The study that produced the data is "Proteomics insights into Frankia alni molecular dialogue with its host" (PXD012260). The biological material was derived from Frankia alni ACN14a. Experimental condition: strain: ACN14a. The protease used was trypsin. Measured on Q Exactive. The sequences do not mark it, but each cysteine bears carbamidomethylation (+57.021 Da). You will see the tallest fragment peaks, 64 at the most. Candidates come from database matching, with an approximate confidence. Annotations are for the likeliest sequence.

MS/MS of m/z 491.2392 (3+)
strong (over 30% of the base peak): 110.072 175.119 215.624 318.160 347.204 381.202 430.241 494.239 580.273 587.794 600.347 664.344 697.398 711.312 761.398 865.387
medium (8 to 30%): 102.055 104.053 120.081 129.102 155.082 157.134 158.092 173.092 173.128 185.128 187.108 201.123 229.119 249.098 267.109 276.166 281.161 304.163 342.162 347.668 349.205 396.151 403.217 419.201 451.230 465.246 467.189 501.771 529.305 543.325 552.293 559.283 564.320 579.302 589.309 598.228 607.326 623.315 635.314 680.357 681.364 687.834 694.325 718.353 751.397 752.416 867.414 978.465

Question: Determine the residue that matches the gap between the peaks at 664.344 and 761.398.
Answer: They sit 97.054 apart, and that matches proline (P) (residue mass 97.053).

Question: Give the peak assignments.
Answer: 175.119 -> y1; 276.166 -> y2; 347.204 -> y3; 494.239 -> y4; 607.326 -> y5; 304.163 -> y5^2; 664.344 -> y6; 761.398 -> y7; 381.202 -> y7^2; 185.128 -> b2; 451.230 -> b4; 580.273 -> b5; 711.312 -> b6; 865.387 -> b8; 978.465 -> b9; 158.092 -> y1-NH3; 430.241 -> y4-CH4SO; 543.325 -> y5-CH4SO; 589.309 -> y5-H2O; 600.347 -> y6-CH4SO; 697.398 -> y7-CH4SO; 349.205 -> y7-CH4SO^2; 157.134 -> a2; 155.082 -> internal PG; 173.092 -> internal AT; 249.098 -> internal EH-H2O; 267.109 -> internal EH; 396.151 -> internal EHE; 467.189 -> internal AEHE; 102.055 -> immonium E; 104.053 -> immonium M; 110.072 -> immonium H

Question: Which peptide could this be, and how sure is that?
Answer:
1. LAEHEMPGLM[+15.9949]ATR - 0.99

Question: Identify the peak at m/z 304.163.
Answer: At m/z 304.163 the ion is y5^2, which denotes the last 5 residues (LMATR), charge 2+.

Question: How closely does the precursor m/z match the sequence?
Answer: m/z calculated: 491.2392. Resulting error: -0.1 ppm.

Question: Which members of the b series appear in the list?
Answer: b2, b4, b5, b6, b8 and b9.

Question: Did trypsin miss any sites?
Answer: None were missed.